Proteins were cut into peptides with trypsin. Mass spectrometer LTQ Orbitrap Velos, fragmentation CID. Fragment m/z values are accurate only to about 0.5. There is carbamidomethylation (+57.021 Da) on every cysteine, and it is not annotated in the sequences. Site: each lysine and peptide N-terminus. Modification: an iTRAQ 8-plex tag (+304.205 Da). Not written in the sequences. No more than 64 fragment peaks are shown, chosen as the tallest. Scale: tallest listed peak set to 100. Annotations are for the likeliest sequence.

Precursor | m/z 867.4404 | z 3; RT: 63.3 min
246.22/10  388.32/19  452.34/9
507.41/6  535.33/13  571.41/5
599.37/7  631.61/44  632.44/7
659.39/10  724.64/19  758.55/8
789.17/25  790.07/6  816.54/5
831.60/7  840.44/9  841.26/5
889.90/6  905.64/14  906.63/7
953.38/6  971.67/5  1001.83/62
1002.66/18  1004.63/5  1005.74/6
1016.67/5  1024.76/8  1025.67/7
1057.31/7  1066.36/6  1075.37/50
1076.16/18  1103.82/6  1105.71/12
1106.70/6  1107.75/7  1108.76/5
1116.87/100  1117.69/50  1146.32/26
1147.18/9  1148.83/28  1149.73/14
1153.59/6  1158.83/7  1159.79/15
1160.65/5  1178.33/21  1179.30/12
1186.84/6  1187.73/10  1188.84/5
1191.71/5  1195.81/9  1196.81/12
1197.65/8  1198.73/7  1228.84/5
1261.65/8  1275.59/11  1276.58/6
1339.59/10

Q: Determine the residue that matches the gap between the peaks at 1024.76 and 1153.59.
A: Spacing 128.83 -> glutamate (E), residue mass 129.04.

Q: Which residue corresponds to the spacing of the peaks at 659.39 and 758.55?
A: The separation is 99.16, consistent with valine (V) at residue mass 99.07.

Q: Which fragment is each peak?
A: 246.22 y(2) +AR; 659.39 y(6); 758.55 y(7) +V; 905.64 y(8) +F; 1004.63 y(9) +V; 1105.71 y(10) +T; 1261.65 y(11) +R; 631.61 y(11)++; 724.64 y(13)++ +AD; 789.17 y(14)++ +E; 1001.83 y(18)++; 1075.37 y(19)++ +F; 452.34 b(1) +M(ox); 599.37 b(2) +F; 1024.76 b(6); 1153.59 b(7) +E; 1339.59 b(9) +AD; 971.67 b(14)++; 1057.31 b(16)++ +GN; 1178.33 b(18)++ +LE; 571.41 a(2); 906.63 y(8) isotope; 1106.70 y(10) isotope

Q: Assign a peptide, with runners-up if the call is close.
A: M(ox)FPAQEEADRTVFVGNLEAR
Posterior probability: 99%